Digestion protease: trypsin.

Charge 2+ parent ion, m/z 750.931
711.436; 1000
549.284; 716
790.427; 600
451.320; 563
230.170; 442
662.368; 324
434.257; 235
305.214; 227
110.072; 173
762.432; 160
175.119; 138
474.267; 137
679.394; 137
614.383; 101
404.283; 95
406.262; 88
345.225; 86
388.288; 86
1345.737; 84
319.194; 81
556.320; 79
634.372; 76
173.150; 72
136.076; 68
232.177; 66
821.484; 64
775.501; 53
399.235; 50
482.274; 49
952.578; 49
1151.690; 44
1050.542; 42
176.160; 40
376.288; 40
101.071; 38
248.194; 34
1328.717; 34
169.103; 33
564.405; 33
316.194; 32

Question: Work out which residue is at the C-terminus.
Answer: It is lysine (K).

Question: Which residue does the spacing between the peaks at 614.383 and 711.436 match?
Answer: Difference 97.053, in line with proline (P) (residue mass 97.053).

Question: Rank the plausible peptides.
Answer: [TMTpro]-EDLQPYK[TMTpro]
Match probability: 99%

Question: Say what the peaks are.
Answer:
Imm-Q 101.07
Imm-Y 136.08
whole tag 305.21
a1 406.26
b1 434.26
y1 451.32
b2 549.28
y2 614.38
a3 634.37
b3 662.37
y3 711.44
a4 762.43
b4 790.43
y4-H2O 821.48
y5 952.58
b6 1050.54

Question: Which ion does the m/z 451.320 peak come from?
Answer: It is y1 at m/z 451.320: the last residue (K), charge 1+.

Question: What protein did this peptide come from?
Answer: DnaJ homolog subfamily C member 13 (DNAJC13, O75165), residues 1385 to 1391.

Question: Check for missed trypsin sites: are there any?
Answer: None were missed.

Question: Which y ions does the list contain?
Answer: y1, y2, y3 and y5.